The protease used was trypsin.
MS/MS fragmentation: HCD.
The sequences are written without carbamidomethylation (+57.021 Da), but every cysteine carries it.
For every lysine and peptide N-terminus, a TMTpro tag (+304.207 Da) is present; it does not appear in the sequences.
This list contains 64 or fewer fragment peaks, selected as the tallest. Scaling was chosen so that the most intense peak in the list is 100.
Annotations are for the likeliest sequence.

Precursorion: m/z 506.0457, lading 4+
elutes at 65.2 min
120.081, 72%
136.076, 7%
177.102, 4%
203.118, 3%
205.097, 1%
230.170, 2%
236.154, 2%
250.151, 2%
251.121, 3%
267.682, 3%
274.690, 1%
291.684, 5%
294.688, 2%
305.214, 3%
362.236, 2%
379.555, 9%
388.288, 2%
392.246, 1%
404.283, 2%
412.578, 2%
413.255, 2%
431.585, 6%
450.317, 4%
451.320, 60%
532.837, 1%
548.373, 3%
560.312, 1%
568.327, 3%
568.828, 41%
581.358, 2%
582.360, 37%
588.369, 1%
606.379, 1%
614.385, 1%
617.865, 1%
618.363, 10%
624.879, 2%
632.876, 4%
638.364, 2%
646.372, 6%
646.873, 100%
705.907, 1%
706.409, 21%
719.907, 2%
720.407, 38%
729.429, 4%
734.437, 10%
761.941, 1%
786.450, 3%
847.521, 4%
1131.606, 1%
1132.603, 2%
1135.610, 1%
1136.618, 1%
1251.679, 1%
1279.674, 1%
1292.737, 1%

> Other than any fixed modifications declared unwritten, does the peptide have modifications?
No, there is none to report.

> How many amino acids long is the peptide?
13 residues long.

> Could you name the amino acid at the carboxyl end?
Lysine (K).

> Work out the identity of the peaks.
[(646.873, "b10++"), (120.081, "imm(F)"), (451.320, "y1"), (568.828, "b8++"), (720.407, "b11++"), (582.360, "y2"), (618.363, "b9++"), (379.555, "b8+++"), (431.585, "b10+++"), (291.684, "y2++"), (177.102, "int. GF-CO"), (729.429, "y3"), (305.214, "tag ion"), (786.450, "y4"), (412.578, "b9+++"), (413.255, "b5++"), (250.151, "b2++"), (638.364, "b10-NH3++"), (362.236, "b1"), (560.312, "b8-NH3++"), (205.097, "int. GF"), (1292.737, "b10"), (761.941, "y11++")]

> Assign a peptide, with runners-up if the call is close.
GHGLRPVDVGFMK
Probability: 0.99
Could also be: none in contention

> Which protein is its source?
Septin-5 (Septin5, Q9Z2Q6), residues 164 to 176 (not unique: other genes encoding it, 1).

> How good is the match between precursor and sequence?
theoretical_mz=506.0457; error=0.0 ppm.